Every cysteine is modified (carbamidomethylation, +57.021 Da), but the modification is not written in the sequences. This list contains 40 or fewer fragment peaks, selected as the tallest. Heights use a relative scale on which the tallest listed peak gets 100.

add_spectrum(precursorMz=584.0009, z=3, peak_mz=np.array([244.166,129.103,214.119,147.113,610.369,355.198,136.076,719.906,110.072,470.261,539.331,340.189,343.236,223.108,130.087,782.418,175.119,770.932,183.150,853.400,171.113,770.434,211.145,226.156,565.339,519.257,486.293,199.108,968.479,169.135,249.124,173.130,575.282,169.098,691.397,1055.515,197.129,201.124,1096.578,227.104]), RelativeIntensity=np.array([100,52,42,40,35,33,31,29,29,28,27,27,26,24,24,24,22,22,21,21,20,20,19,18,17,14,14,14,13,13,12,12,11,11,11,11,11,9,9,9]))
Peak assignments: y1 +K at 147.11, y3 +PV at 343.24, y14(2+) at 691.40, y15(2+) +G at 719.91, y16(2+) +T at 770.43, b2 +IP at 211.15, y1-H2O at 129.10, y1-NH3 at 130.09, a2 at 183.15, y16(2+) isotope at 770.93
ID: IPTGPAATSRPVSTAPVK
Certainty: 0.90
Share of listed intensity explained: 28% | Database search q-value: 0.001 | Protein match: GYF domain-containing protein (NCU09657, Q7S266) | Neutral mass: 1748.981 Da

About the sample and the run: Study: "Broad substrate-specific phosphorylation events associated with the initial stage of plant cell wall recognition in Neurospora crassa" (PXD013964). Taxonomy: Neurospora crassa. Sample details: strain: FGSC 2489; genotype: wild type; medium: Vogel's salts, pre-grown on 2% sucrose; treatment: cellobiose; dose: 0.5%; time: 2 minute. The protease here was trypsin. The instrument in this experiment was Q Exactive.